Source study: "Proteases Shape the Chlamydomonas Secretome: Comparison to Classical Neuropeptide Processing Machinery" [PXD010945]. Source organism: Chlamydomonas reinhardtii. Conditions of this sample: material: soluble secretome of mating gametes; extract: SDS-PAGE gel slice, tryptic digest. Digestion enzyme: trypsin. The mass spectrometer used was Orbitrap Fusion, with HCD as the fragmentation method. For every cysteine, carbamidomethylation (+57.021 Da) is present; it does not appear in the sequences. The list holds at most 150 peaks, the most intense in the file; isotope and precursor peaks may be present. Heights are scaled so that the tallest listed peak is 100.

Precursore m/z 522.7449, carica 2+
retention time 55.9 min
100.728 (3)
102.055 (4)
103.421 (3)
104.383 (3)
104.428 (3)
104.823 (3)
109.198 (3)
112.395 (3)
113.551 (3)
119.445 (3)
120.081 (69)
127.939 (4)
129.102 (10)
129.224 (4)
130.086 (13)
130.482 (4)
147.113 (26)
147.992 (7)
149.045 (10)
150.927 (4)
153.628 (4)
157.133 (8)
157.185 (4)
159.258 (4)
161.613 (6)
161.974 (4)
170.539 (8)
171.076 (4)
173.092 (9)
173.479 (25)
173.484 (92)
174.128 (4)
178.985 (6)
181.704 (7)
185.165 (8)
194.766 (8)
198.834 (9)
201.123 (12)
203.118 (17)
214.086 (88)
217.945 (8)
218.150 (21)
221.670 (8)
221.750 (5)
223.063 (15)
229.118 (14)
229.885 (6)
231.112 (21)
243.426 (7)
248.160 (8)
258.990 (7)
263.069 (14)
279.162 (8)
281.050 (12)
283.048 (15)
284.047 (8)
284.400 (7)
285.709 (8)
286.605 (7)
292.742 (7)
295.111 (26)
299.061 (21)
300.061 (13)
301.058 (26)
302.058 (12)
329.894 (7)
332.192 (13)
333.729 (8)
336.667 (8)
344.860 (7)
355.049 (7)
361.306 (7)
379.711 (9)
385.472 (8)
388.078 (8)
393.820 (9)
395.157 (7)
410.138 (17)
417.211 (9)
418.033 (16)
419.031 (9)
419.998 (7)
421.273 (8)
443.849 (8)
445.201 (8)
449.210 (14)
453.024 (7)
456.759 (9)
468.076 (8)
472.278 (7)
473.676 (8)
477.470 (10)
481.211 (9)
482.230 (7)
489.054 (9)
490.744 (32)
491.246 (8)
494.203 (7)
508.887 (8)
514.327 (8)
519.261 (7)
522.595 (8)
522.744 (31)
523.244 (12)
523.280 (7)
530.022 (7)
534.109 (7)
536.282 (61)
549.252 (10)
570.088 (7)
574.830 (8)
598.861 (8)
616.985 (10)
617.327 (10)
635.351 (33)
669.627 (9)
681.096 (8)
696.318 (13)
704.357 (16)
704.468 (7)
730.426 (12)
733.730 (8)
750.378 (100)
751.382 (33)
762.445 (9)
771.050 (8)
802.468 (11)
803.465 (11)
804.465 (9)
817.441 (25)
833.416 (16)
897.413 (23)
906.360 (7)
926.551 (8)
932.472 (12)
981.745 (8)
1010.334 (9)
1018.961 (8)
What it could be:
* FM[+15.9949]DVGFNAK 99%
PTMs: oxidation on M2 | Formula: C47H69N11O14S | Bond coverage: 7 of 8 | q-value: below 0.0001 | Protein match: PsbP C-terminal domain-containing protein (CHLRE_03g198950v5, A8IXU9) | Protein's organism: Chlamydomonas reinhardtii | Observed mass: 1043.475 Da
Identified fragments:
ion	m/z
y1	147.11
y2	218.15
y3	332.19
y5	536.28
y6	635.35
y7	750.38
y8	897.41
y8(2+)	449.21
b2	295.11
b3	410.14
y1-H2O	129.10
y1-NH3	130.09
y2-NH3	201.12
y5-NH3	519.26
y8-CH4SO	833.42
y8-CH4SO(2+)	417.21
b2-CH4SO	231.11
p-CH4SO(2+)	490.74
p(2+)	522.74
Imm-F	120.08
p-CH4SO(2+) M+1	491.25
p(2+) M+1	523.24
y7 M+1	751.38